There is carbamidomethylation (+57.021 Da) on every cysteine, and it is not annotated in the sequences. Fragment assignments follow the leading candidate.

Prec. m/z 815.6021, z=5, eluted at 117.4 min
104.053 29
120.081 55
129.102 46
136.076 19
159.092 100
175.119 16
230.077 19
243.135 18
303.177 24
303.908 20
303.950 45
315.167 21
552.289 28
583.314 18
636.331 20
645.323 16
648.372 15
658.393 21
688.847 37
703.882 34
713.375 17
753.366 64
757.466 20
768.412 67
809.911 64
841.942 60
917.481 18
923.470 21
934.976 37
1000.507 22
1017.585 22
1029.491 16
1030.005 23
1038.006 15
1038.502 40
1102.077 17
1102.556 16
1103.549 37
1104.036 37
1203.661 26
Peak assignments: 175.12 = y1 | 303.18 = y3 | 1103.55 = y10 | 552.29 = y10²⁺ | 645.32 = y11²⁺ | 688.85 = y12²⁺ | 753.37 = y13²⁺ | 809.91 = y14²⁺ | 923.47 = y16²⁺ | 1038.01 = y18²⁺ | 243.14 = b4²⁺ | 583.31 = b10²⁺ | 703.88 = b12²⁺ | 768.41 = b13²⁺ | 841.94 = b14²⁺ | 934.98 = b15²⁺ | 1000.51 = b16²⁺ | 636.33 = y11-H2O²⁺ | 1029.49 = y18-NH3²⁺ | 230.08 = int(ND) | 315.17 = int(NIS) | 104.05 = immonium M | 120.08 = immonium F | 159.09 = immonium W
First choice: KIENISHLTELQEFWMNDNLLESWSDLDELKGAR - 90%
Formula: C180H277N47O59S | Intensity explained: 68% | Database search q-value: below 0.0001 | Protein match: Protein phosphatase 1 regulatory subunit 7 (Ppp1r7, Q3UM45) | Protein positions: 289-322 | Order not shown by the fragments: K1-N4, I5-E10, L11-Q12, N17-D18, N19-L20, S25-K31, G32-A33

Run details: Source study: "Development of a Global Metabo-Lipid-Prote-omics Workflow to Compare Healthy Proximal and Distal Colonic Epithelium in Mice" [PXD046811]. The sample was taken from Mus musculus. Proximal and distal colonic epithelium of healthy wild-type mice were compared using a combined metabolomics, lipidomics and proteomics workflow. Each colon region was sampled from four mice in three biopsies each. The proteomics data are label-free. Experimental condition: genotype: wild type; health: healthy. Protease: trypsin. Tandem mass spectra were obtained on Q Exactive HF-X by means of HCD fragmentation.